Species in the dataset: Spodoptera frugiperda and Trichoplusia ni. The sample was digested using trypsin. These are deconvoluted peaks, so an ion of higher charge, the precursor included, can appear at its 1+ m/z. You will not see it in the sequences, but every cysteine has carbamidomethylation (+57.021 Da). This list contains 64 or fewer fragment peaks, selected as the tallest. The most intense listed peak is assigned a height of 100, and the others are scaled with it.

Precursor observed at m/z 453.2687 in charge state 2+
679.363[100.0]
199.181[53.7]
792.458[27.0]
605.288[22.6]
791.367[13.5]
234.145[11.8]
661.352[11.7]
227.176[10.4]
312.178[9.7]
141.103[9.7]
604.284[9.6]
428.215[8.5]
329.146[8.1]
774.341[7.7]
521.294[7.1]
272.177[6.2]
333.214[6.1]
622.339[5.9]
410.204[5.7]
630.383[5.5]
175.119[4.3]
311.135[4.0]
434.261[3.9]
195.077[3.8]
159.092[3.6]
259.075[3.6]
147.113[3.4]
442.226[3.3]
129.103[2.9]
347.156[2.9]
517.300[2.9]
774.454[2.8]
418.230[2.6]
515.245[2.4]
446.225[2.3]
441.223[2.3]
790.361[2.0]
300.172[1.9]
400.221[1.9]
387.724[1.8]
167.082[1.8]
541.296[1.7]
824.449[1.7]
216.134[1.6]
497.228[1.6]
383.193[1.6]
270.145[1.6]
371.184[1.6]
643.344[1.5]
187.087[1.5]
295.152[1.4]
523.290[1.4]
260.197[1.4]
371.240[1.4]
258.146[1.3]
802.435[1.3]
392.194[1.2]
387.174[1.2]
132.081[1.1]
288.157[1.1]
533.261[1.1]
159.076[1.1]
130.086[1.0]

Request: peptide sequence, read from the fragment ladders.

Precursor m/z = 453.2687, charge = 2+, neutral mass = 904.523 Da.

y series, read from the C-terminus, beginning at water plus a proton (19.018):
y1 147.113: +128.095 = K
y2 234.145: +87.032 = S
y3 333.214: +99.069 = V
y4 434.261: +101.047 = T
y5 521.294: +87.033 = S
y6 622.339: +101.045 = T
y7 679.363: +57.024 = G
The gap from the last y ion to the whole peptide (MH+) is 226.17, which corresponds to a gap consistent with L/I + L/I

These singly charged ions give only part of the sequence: (226.17 Da)GTSTVSK.

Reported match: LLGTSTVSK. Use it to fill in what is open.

The gap of 226.17 is LL, calculated 226.168.
The peptide's calculated mass is 904.523 Da.

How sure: near certain
Fragment annotation: 679.36 (y7), 199.18 (a2), 234.15 (y2), 661.35 (y7-H2O), 227.18 (b2), 521.29 (y5), 333.21 (y3), 622.34 (y6), 434.26 (y4), 147.11 (y1), 129.10 (y1-H2O), 347.16 (GTST internal), 387.72 (y8-H2O^2), 216.13 (y2-H2O), 270.15 (STV-H2O internal), 288.16 (STV internal), 159.08 (GT internal), 130.09 (y1-NH3)